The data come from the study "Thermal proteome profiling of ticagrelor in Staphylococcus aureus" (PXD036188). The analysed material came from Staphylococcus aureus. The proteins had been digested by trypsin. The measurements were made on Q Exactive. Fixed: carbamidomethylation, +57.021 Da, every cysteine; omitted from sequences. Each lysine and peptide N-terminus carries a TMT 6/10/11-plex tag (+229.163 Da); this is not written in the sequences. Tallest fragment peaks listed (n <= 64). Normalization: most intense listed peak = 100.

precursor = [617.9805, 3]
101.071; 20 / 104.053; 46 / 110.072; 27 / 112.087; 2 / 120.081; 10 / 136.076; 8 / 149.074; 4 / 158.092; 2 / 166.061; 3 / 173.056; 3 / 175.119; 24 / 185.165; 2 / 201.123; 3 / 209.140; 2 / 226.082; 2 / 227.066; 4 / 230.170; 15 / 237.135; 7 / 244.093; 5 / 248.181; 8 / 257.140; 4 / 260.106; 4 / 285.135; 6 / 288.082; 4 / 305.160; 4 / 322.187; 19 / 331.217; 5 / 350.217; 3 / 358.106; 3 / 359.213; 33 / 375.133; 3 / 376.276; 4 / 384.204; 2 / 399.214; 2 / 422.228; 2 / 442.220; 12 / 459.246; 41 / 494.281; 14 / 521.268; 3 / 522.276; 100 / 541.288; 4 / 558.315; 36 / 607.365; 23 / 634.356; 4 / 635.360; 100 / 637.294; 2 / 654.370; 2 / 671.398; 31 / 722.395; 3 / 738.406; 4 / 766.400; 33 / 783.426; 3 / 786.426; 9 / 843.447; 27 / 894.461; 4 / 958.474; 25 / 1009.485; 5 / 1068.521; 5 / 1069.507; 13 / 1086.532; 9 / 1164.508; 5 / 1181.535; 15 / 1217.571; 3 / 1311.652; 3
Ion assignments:
immonium Q 101.07
immonium M 104.05
immonium H 110.07
immonium R-NH3 112.09
immonium F 120.08
immonium Y 136.08
y1-NH3 158.09
internal-DG 173.06
y1 175.12
internal-VH-CO 209.14
tag ion 230.17
internal-VH 237.14
internal-QD 244.09
internal-HF-CO 257.14
internal-MQ 260.11
internal-HF 285.14
internal-DGD 288.08
y2-NH3 305.16
y2 322.19
a1 331.22
internal-IVH 350.22
b1 359.21
internal-MQD 375.13
internal-VHF 384.20
y7++ 422.23
y3-NH3 442.22
y3 459.25
a2 494.28
b2 522.28
y4-NH3 541.29
y4 558.32
a3 607.37
b3 635.36
y5-NH3 654.37
y5 671.40
a4 738.41
b4 766.40
y6 786.43
y7 843.45
b5 894.46
y8 958.47
b6 1009.49
y9-H2O 1068.52
y9-NH3 1069.51
y9 1086.53
b8-NH3 1164.51
b8 1181.54
y10 1217.57
ID: EYIMQDGDIVHFR
ID confidence: 0.99
Chemical formula: C80[13C]4H127N20[15N]O24S
Calculated mass: 1850.9188 Da
Error: +0.5 ppm
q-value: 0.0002